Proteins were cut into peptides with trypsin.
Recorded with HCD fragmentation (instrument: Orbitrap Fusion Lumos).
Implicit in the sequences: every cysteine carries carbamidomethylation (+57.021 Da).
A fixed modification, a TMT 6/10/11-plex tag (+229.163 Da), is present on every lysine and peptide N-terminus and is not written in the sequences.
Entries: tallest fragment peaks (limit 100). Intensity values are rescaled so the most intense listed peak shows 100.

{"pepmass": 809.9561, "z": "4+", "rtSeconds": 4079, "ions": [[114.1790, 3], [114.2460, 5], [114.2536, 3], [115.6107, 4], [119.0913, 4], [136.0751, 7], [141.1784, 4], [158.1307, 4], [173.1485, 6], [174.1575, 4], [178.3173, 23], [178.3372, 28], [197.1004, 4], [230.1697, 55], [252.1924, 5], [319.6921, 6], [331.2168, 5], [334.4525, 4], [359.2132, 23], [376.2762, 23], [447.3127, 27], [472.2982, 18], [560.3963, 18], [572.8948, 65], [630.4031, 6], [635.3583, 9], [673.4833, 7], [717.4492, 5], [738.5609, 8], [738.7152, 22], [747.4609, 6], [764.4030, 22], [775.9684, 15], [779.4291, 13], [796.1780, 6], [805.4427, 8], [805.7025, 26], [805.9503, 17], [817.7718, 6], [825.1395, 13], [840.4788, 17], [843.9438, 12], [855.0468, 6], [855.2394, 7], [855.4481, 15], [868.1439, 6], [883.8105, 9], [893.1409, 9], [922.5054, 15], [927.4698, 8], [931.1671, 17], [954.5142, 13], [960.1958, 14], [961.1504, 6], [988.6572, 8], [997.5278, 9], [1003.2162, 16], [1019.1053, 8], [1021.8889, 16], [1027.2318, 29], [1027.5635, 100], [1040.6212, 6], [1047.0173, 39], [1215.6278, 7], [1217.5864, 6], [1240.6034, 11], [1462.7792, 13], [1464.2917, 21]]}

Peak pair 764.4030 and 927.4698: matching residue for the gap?
Gap 163.0668: tyrosine (Y), residue mass 163.0633.

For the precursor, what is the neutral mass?
From (m/z − 1.00728) × 4 we get 3235.795 Da.

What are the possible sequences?
* ELYEYCIKEGYADKNLIAK, almost certain

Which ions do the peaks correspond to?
{"imm(Y)": 136.0751, "intact tag": 230.1697, "a1": 331.2168, "b1": 359.2132, "y1": 376.2762, "y2": 447.3127, "b2": 472.2982, "y3": 560.3963, "y6^2": 572.8948, "y7^2": 630.4031, "b3": 635.3583, "y4": 673.4833, "y13^3": 717.4492, "y9^2": 747.4609, "b4": 764.4030, "y10^2": 775.9684, "b8^2": 779.4291, "parent-18^4": 805.4427, "parent-17^4": 805.7025, "parent-17^4 M+1": 805.9503, "y15^3": 825.1395, "y11^2": 840.4788, "b9^2": 843.9438, "b15^3": 855.4481, "y16^3": 868.1439, "b16^3": 893.1409, "y17^3": 922.5054, "b5": 927.4698, "b18^3": 954.5142, "y18^3": 960.1958, "y12^2": 1019.1053, "b13^2": 1047.0173}

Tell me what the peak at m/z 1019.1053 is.
The annotation at m/z 1019.1053 is y12^2, which stands for the last 12 residues (KEGYADKNLIAK), charge 2+.

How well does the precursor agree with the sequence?
Compared with the calculated m/z (809.9566), the error amounts to -0.7 ppm.

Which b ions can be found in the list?
b1, b2, b3, b4, b5, b8, b9, b13, b15, b16 and b18.